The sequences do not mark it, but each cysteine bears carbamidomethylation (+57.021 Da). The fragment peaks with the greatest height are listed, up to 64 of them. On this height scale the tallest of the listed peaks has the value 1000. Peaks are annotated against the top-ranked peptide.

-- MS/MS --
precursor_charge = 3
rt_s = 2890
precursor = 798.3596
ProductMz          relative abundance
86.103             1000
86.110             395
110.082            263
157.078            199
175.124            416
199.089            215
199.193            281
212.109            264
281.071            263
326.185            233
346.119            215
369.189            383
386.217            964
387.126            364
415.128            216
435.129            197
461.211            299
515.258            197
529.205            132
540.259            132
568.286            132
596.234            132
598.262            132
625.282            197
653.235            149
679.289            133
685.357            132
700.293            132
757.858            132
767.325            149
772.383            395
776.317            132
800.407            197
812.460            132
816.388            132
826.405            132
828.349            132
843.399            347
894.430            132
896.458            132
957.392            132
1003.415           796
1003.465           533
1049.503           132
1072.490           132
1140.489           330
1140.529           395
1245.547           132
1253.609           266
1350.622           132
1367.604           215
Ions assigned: 175.124: y1+ +R, 386.217: y3+ +PN, 515.258: y4+ +E, 685.357: y6+ +GI, 772.383: y7+ +S, 843.399: y8+ +A, 1003.465: y9+ +C, 1140.529: y10+ +H, 1367.604: y12+ +NI, 757.858: y13++ +F, 1140.489: b10+, 1253.609: b11+ +I, 369.189: y3-NH3+, 826.405: y8-NH3+, 1350.622: y12-NH3+, 767.325: b13-NH3++
Plausible peptides:
1) LLSDSM(+15.99)ESFNIHCASGIEPNR 99%
Modified residues: oxidation on M6; Formula: C99H157N29O36S2; Monoisotopic mass: 2392.0787 Da; Mass error: -9.1 ppm; Protein match: Fumarate hydratase class II (fumC, O25883); Location: 374-394

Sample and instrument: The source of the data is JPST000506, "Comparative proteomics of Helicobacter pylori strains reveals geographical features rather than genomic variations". Experimental condition: organism: Helicobacter pylori. Proteins were subjected to digestion with trypsin.